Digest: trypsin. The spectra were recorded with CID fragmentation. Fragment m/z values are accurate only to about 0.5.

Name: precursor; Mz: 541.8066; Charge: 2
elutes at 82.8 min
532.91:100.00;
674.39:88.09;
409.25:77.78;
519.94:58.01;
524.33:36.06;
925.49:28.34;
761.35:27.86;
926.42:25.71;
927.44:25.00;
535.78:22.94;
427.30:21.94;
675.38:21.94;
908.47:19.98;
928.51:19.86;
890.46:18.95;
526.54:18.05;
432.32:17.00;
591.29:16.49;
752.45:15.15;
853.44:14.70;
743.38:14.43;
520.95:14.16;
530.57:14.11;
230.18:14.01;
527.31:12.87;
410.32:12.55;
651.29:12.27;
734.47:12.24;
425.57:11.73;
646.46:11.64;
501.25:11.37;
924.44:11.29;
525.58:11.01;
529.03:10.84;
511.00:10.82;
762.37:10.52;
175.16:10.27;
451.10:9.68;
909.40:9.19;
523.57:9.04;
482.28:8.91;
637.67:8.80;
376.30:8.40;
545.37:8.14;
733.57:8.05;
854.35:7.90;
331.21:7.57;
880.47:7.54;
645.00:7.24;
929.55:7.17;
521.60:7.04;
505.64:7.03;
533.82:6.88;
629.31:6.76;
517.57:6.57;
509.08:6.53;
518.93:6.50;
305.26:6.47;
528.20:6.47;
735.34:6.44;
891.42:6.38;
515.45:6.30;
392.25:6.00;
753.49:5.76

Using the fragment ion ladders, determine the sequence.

The uncharged mass of the precursor at m/z 541.8066 (2+) is 1081.599 Da.

From the C-terminus, the y series, with water plus one proton (19.018) as its origin:
y1 175.16: +156.14 = R
y3 409.25: +234.09 = a gap, perhaps A + Y, or F + S, or H + P, or M(+15.99) + S
y5 651.29: +242.04 = a gap, perhaps E + L/I, or N + Q
y6 752.45: +101.16 = T
Taking the last y ion from MH+ leaves 330.16 = T with the terminal +229.16

With a proton (1.007) as the starting point, the b ladder from the N-terminus reads:
b1 331.21: +330.20 = T with the terminal +229.16
b2 432.32: +101.11 = T
b3 545.37: +113.05 = L/I
b4 674.39: +129.02 = E
b5 761.35: +86.96 = S
b6 908.47: +147.12 = F
Last b ion to MH+ minus water: 156.13 = R

Spectrum assigned to (+229.16)-TTIESFR (calc. 1081.597 Da). The ladders do not distinguish L from I.

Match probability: 90%
Other contenders: (+229.16)-TTLESFR (5%)
Assigned peaks for the leading candidate:
y1 175.16
y2-NH3 305.26
b1 331.21
y3-NH3 392.25
y3 409.25
y3 isotope 410.32
b2 432.32
precursor-H2O++ 532.91
b3 545.37
y5 651.29
b4 674.39
b4 isotope 675.38
b5-H2O 743.38
y6 752.45
y6 isotope 753.49
b5 761.35
b5 isotope 762.37
a6 880.47
b6-H2O 890.46
b6-H2O isotope 891.42
b6 908.47
b6 isotope 909.40